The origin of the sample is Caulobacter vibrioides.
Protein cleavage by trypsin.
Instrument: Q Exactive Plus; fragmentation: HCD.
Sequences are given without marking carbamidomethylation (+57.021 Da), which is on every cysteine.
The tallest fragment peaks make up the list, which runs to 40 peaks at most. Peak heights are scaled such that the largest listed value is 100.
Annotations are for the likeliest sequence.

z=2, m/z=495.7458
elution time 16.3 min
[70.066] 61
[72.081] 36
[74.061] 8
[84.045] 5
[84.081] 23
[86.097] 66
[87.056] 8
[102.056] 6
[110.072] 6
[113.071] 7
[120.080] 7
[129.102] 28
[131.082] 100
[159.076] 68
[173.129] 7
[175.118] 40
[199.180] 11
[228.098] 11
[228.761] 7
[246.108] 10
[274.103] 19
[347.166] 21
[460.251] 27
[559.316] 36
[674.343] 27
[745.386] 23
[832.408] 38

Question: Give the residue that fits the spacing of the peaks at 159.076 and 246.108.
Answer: The gap is 87.032, which matches serine (S), residue mass 87.032.

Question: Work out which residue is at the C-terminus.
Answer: Arginine, R.

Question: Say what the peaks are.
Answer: 131.082 -> a2+; 159.076 -> b2+; 86.097 -> L/I immonium; 175.118 -> y1+; 832.408 -> y8+; 72.081 -> V immonium; 559.316 -> y5+; 460.251 -> y4+; 674.343 -> y6+; 745.386 -> y7+; 347.166 -> y3+; 274.103 -> SAD internal; 228.098 -> b3-H2O+; 246.108 -> b3+

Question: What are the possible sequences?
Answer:
1. SASADVIGDR, secure

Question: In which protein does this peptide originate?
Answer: GDP-mannose 4,6-dehydratase (gmd, H7C7I0), residues 36 to 45.